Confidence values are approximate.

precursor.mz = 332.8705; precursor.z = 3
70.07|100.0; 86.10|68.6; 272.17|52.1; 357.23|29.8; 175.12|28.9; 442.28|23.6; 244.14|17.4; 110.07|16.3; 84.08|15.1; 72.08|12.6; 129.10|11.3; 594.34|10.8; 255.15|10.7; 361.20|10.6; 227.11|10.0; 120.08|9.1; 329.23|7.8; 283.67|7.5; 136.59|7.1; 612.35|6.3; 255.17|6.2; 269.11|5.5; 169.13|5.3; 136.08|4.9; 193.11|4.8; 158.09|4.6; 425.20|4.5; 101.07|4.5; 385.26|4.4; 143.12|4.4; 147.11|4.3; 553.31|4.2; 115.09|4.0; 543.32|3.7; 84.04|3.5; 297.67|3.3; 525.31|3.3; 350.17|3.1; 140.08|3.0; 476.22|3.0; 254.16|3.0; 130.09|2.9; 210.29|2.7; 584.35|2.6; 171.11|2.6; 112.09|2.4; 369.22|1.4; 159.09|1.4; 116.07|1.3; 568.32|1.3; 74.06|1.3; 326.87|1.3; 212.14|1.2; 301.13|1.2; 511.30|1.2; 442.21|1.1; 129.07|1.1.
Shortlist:
#1 SRLPTGLPR (prob. 0.99)
Theoretical neutral mass: 995.5876 Da; Cleavages seen: 7 of 8; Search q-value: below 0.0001; Measured neutral mass: 995.590 Da; Order taken from the database: S1-R2
Peaks accounted for: 175.12 [y1], 272.17 [y2], 136.59 [y2^2], 385.26 [y3], 442.28 [y4], 543.32 [y5], 244.14 [b2], 357.23 [b3], 612.35 [b6], 158.09 [y1-NH3], 254.16 [y2-H2O], 255.15 [y2-NH3], 525.31 [y5-H2O], 227.11 [b2-NH3], 594.34 [b6-H2O], 297.67 [b6-H2O^2], 329.23 [a3], 584.35 [a6], 326.87 [parent-H2O^3], 143.12 [int. GL-CO], 171.11 [int. GL], 70.07 [Imm-P], 74.06 [Imm-T], 86.10 [Imm-L/I], 112.09 [Imm-R-NH3]

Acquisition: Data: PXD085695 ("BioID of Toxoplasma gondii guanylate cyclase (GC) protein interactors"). The analysed material came from Toxoplasma gondii RH. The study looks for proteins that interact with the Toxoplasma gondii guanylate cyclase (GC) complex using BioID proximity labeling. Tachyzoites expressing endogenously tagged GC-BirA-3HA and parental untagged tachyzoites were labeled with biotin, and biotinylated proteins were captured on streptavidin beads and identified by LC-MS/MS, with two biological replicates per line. The sample: strain: RH; material: tachyzoites (purified from human foreskin fibroblasts); treatment: biotin 160 µM; time: 18 h; medium: D10 medium on human foreskin fibroblasts; extract: streptavidin pull-down of biotinylated proteins, on-bead trypsin digest. Enzymatic digestion was performed using trypsin. The instrument was Q Exactive.